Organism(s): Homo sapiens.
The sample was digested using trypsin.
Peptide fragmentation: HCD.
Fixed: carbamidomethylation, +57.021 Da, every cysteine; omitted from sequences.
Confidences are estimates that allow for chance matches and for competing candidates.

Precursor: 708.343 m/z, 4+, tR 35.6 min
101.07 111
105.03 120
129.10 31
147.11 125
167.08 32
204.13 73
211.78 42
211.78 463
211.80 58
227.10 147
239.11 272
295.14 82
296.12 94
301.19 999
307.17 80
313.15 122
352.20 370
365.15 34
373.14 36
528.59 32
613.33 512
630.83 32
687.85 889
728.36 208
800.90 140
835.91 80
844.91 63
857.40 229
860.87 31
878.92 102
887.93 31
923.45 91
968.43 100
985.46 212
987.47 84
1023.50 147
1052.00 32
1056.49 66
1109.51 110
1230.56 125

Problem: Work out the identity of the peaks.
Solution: 147.11 -> y1+, 204.13 -> y2+, 301.19 -> y3+, 613.33 -> y6+, 307.17 -> y6++, 728.36 -> y7+, 857.40 -> y8+, 985.46 -> y9+, 1056.49 -> y10+, 1230.56 -> y12+, 239.11 -> b2+, 352.20 -> b3+, 630.83 -> b12++, 687.85 -> b13++, 800.90 -> b15++, 887.93 -> b17++, 923.45 -> b18++, 987.47 -> b19++, 1052.00 -> b20++, 1109.51 -> b21++, 129.10 -> y1-H2O+, 968.43 -> y9-NH3+, 878.92 -> b17-H2O++, 227.10 -> internal EP, 295.14 -> internal PSQ-H2O, 313.15 -> internal PSQ, 373.14 -> internal QED, 101.07 -> imm Q

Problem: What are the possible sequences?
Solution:
1. THLPFAGPREPGNPESSAQEDPSQPGK [0.99]